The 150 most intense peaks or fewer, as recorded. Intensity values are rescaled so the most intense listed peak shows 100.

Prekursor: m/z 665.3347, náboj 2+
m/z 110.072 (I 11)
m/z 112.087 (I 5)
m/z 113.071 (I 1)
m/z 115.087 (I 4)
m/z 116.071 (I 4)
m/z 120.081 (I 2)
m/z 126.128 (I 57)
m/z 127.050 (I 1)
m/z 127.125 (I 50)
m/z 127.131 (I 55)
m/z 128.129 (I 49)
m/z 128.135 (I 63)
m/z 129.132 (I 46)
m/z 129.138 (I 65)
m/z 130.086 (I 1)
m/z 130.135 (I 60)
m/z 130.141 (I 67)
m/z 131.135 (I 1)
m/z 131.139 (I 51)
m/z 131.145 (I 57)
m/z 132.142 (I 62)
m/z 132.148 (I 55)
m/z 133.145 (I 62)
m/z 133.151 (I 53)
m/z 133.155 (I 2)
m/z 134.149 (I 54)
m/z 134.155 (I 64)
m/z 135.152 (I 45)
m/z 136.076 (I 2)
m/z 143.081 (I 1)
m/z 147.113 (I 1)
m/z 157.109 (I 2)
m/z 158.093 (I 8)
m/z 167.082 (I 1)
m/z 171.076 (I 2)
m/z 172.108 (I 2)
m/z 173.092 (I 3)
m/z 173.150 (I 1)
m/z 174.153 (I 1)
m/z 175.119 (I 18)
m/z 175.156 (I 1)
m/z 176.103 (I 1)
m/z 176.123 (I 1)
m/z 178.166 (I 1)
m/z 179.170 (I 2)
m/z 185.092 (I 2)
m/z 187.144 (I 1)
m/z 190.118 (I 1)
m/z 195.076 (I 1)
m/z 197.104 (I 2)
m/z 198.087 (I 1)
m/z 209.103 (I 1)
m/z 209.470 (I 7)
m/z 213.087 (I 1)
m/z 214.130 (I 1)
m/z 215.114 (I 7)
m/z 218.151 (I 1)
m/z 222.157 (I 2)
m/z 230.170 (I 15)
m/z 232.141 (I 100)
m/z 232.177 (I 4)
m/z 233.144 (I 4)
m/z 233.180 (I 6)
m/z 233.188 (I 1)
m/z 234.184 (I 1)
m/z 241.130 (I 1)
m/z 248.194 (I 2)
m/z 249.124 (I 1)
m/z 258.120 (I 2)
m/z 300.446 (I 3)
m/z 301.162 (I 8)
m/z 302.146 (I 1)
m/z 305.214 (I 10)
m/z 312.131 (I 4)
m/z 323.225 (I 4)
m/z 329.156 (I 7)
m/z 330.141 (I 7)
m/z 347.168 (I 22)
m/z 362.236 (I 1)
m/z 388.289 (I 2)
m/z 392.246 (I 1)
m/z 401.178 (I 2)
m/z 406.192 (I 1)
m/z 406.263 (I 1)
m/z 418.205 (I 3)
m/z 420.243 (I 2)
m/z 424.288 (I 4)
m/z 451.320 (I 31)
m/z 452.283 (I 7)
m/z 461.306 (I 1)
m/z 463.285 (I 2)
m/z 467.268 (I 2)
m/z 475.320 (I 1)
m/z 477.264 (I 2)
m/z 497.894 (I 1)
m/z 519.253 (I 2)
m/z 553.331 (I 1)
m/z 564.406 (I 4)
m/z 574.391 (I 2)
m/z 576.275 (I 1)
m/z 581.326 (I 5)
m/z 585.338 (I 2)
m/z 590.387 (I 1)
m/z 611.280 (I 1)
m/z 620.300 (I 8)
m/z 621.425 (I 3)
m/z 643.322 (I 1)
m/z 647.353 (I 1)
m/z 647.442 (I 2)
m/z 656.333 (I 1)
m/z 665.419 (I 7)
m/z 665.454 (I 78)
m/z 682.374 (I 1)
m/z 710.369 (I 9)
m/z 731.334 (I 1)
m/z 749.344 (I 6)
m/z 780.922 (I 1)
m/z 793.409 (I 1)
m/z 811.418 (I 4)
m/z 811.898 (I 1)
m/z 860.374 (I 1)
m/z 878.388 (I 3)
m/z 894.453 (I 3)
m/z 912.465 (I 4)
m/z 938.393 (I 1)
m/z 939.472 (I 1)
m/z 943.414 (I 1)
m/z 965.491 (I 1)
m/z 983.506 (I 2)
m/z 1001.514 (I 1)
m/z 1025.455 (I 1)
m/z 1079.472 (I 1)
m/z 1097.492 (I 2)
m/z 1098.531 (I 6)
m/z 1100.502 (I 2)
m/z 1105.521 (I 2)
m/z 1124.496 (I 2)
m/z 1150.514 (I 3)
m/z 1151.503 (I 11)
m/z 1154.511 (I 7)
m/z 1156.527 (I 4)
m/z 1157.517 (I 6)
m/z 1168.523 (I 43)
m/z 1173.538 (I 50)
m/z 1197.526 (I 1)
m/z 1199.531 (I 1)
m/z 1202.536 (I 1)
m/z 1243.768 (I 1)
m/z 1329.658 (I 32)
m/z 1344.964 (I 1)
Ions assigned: 112.087 (imm R-NH3), 120.081 (imm F), 126.128 (reporter ion), 127.125 (reporter ion), 127.131 (reporter ion), 128.129 (reporter ion), 128.135 (reporter ion), 129.132 (reporter ion), 129.138 (reporter ion), 130.135 (reporter ion), 130.141 (reporter ion), 131.135 (reporter ion), 131.139 (reporter ion), 131.145 (reporter ion), 132.142 (reporter ion), 132.148 (reporter ion), 133.145 (reporter ion), 133.151 (reporter ion), 133.155 (reporter ion), 134.149 (reporter ion), 134.155 (reporter ion), 135.152 (reporter ion), 157.109 (y(1)-H2O), 158.093 (y(1)-NH3), 173.092 (TA internal), 175.119 (y(1)), 176.123 (y(1) isotope), 214.130 (y(2)-H2O), 215.114 (y(2)-NH3), 232.141 (y(2)), 233.144 (y(2) isotope), 305.214 (whole tag), 329.156 (y(3)-H2O), 330.141 (y(3)-NH3), 347.168 (y(3)), 401.178 (y(4)-NH3), 418.205 (y(4)), 424.288 (a(1)), 452.283 (b(1)), 519.253 (y(5)), 553.331 (a(2)), 581.326 (b(2)), 620.300 (y(6)), 656.333 (p-H2O^2), 682.374 (a(3)), 710.369 (b(3)), 731.334 (y(7)-H2O), 749.344 (y(7)), 793.409 (b(4)-H2O), 811.418 (b(4)), 860.374 (y(8)-H2O), 878.388 (y(8)), 894.453 (b(5)-H2O), 912.465 (b(5)), 965.491 (b(6)-H2O), 983.506 (b(6)), 1098.531 (b(7)), 1329.658 (p)
Proposed peptide: (tmtpro)-FEETTADGR
Estimated probability: 99%
Chemical formula: C50[13C]7H89N13[15N]2O21; Precursor error: +1.2 ppm; Intensity explained: 77%; Source protein: Fatty acid-binding protein 5 (FABP5, Q01469); Protein positions: 73-81; Precursor neutral mass: 1328.655 Da; Order taken from the database: none

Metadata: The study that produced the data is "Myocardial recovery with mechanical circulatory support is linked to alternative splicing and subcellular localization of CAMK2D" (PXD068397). The sample under study is from Homo sapiens. The digesting enzyme was trypsin. The instrument was Q Exactive HF-X. Multiply charged fragments may be listed at their singly charged m/z, since the data were charge-deconvoluted.